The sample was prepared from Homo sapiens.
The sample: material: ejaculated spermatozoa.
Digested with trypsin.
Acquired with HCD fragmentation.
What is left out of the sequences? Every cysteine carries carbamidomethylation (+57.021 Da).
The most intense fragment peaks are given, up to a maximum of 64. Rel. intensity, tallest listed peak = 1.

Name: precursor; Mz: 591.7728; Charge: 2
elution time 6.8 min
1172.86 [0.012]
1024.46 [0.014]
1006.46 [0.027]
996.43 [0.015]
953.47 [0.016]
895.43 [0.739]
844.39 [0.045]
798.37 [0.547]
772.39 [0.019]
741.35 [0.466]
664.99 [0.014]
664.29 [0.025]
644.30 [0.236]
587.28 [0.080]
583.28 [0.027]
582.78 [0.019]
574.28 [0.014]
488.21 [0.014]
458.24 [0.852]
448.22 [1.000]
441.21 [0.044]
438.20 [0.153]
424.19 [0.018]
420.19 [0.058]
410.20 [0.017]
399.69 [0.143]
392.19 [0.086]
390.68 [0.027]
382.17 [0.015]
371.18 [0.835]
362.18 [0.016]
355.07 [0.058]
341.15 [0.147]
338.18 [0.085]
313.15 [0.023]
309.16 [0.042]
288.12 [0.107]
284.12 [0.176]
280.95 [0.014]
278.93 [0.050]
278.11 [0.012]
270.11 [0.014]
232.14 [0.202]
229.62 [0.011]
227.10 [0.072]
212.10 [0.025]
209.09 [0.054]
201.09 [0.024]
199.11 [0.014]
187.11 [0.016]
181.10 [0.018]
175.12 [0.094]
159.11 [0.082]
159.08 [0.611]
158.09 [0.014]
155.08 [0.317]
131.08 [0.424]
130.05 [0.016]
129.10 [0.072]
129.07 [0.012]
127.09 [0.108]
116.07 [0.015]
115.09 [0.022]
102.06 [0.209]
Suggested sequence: SAEPGPGEPEGR (near certain)
Molecular formula: C48H75N15O20 | Monoisotopic mass: 1181.5313 Da | Bonds covered: 9 of 11 | Taxon: Homo sapiens
Annotation:
- y1, 175.12
- y2, 232.14
- y4, 458.24
- y5, 587.28
- y6, 644.30
- y7, 741.35
- y7 2+, 371.18
- y8, 798.37
- y8 2+, 399.69
- y9, 895.43
- y9 2+, 448.22
- b2, 159.08
- b3, 288.12
- y1-NH3, 158.09
- y4-NH3, 441.21
- y7-H2O 2+, 362.18
- y8-H2O 2+, 390.68
- y10-H2O, 1006.46
- b3-H2O, 270.11
- b5-H2O, 424.19
- a2, 131.08
- internal PG-CO, 127.09
- internal PG, 155.08
- internal EP-CO, 199.11
- internal AE, 201.09
- internal EP-H2O, 209.09
- internal GPG, 212.10
- internal EP, 227.10
- internal EPG, 284.12
- internal PGPG, 309.16
- internal GPGE, 341.15
- internal PGPGE, 438.20
- imm(E), 102.06